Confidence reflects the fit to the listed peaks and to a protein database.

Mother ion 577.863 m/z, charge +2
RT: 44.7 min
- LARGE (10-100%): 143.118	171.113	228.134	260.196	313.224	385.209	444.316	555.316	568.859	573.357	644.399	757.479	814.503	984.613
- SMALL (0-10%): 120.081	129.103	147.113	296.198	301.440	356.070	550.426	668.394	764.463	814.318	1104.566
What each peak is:
y8 814.503
a2 143.118
b3 228.134
y10 984.613
y6 644.399
b2 171.113
int. IAEA 385.209
y7 757.479
y2 260.196
p-H2O++ 568.859
y4 444.316
y5 573.357
y1 147.113
y1-H2O 129.103
Interpretation: GIGLGIAEALLK
Conf.: high
Also possible: none
Modified residues: none
Molecular formula: C53H95N13O15
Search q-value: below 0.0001
Measured neutral mass: 1153.711 Da
Residues whose order the peaks leave open: G1-I2, A9-L10

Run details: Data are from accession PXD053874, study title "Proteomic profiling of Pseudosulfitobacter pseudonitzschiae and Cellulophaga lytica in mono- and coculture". Organisms in this study: Cellulophaga lytica and Pseudosulfitobacter pseudonitzschiae. Experimental condition: material: cells from agar colonies; medium: RMAR agar (1.2% agar). Protease used: trypsin. The mass spectrometer used was Orbitrap Exploris 480, with HCD as the fragmentation method.